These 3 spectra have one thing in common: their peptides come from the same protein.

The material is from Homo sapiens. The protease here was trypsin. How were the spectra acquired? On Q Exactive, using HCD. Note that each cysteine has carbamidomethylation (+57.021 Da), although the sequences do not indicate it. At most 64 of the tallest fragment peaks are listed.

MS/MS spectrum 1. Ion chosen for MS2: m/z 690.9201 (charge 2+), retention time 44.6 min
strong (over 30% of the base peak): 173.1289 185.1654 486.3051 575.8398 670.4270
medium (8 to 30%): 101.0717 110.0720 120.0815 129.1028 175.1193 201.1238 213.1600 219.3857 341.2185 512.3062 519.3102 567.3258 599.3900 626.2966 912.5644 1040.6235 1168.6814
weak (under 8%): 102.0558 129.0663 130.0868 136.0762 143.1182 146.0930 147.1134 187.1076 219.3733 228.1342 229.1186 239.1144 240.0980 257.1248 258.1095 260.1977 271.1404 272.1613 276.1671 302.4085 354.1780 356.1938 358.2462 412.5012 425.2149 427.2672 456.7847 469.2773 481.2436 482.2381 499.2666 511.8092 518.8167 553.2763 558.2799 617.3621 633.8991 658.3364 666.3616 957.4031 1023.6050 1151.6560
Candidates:
1) IVQQK(gg)ALPLTR (99%)
Peaks accounted for: immonium Q 101.0717, y1 175.1193, a2 185.1654, b2 213.1600, int. VQ 228.1342, int. QQ 257.1248, y2 276.1671, b3 341.2185, int. VQQ 356.1938, int. K(gg)AL 427.2672, y7²⁺ 456.7847, b4 469.2773, y4 486.3051, int. QQK(gg) 499.2666, y8-H2O²⁺ 511.8092, y8-NH3²⁺ 512.3062, y9-H2O²⁺ 575.8398, y5 599.3900, y6 670.4270, y7 912.5644, y8-NH3 1023.6050, y8 1040.6235, y9-NH3 1151.6560, y9 1168.6814

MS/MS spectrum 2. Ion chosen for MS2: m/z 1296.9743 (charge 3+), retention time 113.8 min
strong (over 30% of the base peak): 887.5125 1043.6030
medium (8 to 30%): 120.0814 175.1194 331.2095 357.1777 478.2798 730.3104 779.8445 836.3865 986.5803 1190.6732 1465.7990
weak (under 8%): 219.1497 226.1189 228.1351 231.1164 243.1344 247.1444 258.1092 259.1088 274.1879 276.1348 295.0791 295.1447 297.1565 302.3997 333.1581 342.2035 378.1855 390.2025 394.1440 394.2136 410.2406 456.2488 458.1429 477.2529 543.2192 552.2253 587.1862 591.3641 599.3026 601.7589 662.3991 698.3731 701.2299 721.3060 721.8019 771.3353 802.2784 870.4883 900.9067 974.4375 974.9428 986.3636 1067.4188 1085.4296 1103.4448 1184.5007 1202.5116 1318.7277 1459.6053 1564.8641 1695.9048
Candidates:
1) M(ox)M(ox)YENTTTVVQEVIEFFVMVFQFGVPQALFGVR (99%)
Peaks accounted for: immonium F 120.0814, y1 175.1194, int. FV-CO 219.1497, int. PQ 226.1189, int. VQ 228.1351, int. VM 231.1164, int. IE 243.1344, int. FV 247.1444, int. QE 258.1092, y2 274.1879, int. FQ 276.1348, b2 295.0791, int. FF 295.1447, int. PQA 297.1565, y3 331.2095, int. QFG 333.1581, int. EVI 342.2035, int. VQE 357.1777, int. FVM 378.1855, int. IEF 390.2025, b3-CH4SO 394.1440, int. FFV 394.2136, int. PQAL 410.2406, int. VVQE 456.2488, b3 458.1429, int. FVMV 477.2529, y4 478.2798, b4 587.1862, y5 591.3641, y6 662.3991, b5 701.2299, b6 802.2784, y8-NH3 870.4883, y8 887.5125, b8-H2O 986.3636, y9 986.5803, y10 1043.6030, b9-H2O 1085.4296, b9 1103.4448, b10-H2O 1184.5007, y11 1190.6732, b10 1202.5116, y12 1318.7277, b12 1459.6053, y13 1465.7990, y14 1564.8641, y15 1695.9048

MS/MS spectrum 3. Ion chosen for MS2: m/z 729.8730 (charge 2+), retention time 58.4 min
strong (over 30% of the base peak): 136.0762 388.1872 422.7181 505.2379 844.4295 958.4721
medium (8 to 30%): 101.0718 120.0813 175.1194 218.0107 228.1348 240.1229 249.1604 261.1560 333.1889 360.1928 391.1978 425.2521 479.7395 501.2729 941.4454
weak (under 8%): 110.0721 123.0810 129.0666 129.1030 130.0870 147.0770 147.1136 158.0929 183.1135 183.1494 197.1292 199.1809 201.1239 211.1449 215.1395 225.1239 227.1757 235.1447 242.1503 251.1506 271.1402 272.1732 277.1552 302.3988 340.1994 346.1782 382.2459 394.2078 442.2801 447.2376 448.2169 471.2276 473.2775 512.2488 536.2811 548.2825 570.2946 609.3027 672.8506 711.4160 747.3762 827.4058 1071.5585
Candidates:
1) (pyro)-QLYLNPK(gg)GDSAR (99%)
Peaks accounted for: immonium Q 101.0718, immonium Y 136.0762, y1-NH3 158.0929, y1 175.1194, a2 197.1292, b2 225.1239, int. LN 228.1348, int. LY-CO 249.1604, int. LY 277.1552, y3 333.1889, int. PK(gg) 340.1994, a3 360.1928, b3 388.1872, int. YLN 391.1978, y7²⁺ 422.7181, y4 448.2169, y8-NH3²⁺ 471.2276, a4 473.2775, y8²⁺ 479.7395, b4 501.2729, y5 505.2379, int. PK(gg)GD 512.2488, y9²⁺ 536.2811, y10-NH3²⁺ 609.3027, y6 747.3762, y7-NH3 827.4058, y7 844.4295, y8-NH3 941.4454, y8 958.4721, y9 1071.5585

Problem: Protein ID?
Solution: Condensin complex subunit 1 (NCAPD2, Q15021).

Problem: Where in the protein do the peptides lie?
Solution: IVQQKALPLTR (391-401), MMYENTTTVVQEVIEFFVMVFQFGVPQALFGVR (644-676), QLYLNPKGDSAR (699-710).

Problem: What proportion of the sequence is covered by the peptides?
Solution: 56 of 1401 amino acid residues (4%).